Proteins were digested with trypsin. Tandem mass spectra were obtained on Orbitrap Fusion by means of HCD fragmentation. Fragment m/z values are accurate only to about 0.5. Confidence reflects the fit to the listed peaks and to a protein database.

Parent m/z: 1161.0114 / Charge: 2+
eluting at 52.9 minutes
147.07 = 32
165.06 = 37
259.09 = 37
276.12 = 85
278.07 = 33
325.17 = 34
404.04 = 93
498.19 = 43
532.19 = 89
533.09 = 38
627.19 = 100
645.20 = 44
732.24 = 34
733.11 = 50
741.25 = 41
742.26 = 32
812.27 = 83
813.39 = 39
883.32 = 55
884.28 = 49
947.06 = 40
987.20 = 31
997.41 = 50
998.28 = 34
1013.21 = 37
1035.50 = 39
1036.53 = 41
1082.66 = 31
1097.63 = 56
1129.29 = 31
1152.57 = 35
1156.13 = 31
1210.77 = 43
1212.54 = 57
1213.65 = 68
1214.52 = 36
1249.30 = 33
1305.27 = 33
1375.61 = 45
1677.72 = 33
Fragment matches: 147.07 = y1, 278.07 = y2, 498.19 = y4, 627.19 = y5, 997.41 = y9, 1213.65 = y11, 276.12 = b2, 404.04 = b3, 532.19 = b4, 645.20 = b5, 259.09 = b2-NH3, 533.09 = b4 13C, 998.28 = y9 13C, 1214.52 = y11 13C
Top candidate: M(ox)QQQLGDQYSELAAN(deam)EGYMK
Probability correct: 0.55
Could also be: M(ox)QQQLGDQYSELAANEGYMK via the M+1 peak (confidence 0.30); M(ox)QQQLGDQ(deam)YSELAANEGYMK (confidence 0.10)
Observed mass: 2320.008 Da